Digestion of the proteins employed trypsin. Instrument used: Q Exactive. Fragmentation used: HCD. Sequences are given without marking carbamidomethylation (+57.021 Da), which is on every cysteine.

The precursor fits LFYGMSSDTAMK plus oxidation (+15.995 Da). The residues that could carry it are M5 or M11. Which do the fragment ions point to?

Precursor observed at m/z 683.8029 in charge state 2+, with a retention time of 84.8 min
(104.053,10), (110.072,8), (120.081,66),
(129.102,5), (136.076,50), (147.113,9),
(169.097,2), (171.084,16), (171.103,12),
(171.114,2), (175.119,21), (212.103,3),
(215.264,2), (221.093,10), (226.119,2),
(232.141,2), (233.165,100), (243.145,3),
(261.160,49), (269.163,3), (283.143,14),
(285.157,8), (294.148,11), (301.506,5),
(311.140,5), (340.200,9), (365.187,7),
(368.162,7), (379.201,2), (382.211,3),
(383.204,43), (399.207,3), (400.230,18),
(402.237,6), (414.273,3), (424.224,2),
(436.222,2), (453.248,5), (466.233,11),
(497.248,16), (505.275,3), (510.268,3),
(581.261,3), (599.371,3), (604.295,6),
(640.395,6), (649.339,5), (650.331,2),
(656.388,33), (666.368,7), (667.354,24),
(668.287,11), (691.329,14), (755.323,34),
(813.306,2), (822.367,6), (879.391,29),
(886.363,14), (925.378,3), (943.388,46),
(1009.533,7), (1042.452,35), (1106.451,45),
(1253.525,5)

The modified site is M11, giving LFYGMSSDTAM(ox)K. What is seen for y2 at 294.148, y4 at 466.233 and y7 at 755.323 fits M11 and does not fit M5.

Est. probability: 0.99
Peak annotations: {"233.17": "a2", "120.08": "imm(F)", "136.08": "imm(Y)", "261.16": "b2", "943.39": "y9", "1106.45": "y10", "1042.45": "y10-64", "755.32": "y7", "879.39": "y9-64", "283.14": "internal FY-28", "691.33": "y7-64", "886.36": "y8", "294.15": "y2", "466.23": "y4", "668.29": "y6", "221.09": "internal YG", "104.05": "imm(M)", "147.11": "y1", "365.19": "y3", "368.16": "internal FYG", "402.24": "y4-64", "604.30": "y6-64", "822.37": "y8-64", "1253.53": "y11", "311.14": "internal FY", "129.10": "y1-18", "243.15": "b2-18", "581.26": "y5", "925.38": "y9-18", "424.22": "b3"}